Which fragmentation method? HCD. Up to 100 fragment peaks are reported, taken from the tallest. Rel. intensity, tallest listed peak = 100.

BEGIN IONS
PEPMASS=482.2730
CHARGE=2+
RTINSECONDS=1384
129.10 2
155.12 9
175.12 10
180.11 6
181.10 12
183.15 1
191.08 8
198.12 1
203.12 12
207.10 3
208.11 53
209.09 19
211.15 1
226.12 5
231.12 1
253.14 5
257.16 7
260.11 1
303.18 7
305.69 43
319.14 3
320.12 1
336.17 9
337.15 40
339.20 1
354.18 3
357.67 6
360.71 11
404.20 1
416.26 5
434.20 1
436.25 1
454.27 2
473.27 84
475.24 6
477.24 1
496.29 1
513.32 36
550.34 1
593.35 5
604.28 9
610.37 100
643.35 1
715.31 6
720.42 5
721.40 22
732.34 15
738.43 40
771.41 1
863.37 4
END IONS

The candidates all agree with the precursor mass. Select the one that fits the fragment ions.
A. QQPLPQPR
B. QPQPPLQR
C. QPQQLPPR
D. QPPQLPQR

B - QPQPPLQR. How many b and y ions match? 4 for A, 10 for B, 6 for C and 6 for D.

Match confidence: 99%
What each peak is:
610.37	y5
473.27	parent-H2O++
208.11	b2-H2O
305.69	y5++
738.43	y6
337.15	b3-NH3
513.32	y4
721.40	y6-NH3
209.09	b2-NH3
175.12	y1
336.17	b3-H2O
257.16	y4++
303.18	y2
226.12	b2
593.35	y5-NH3
416.26	y3
354.18	b3
496.29	y4-NH3
643.35	b6-H2O
198.12	a2
771.41	b7-H2O
436.25	int QPPL
339.20	int PLQ
183.15	int PL-CO
434.20	b4-NH3
211.15	int PL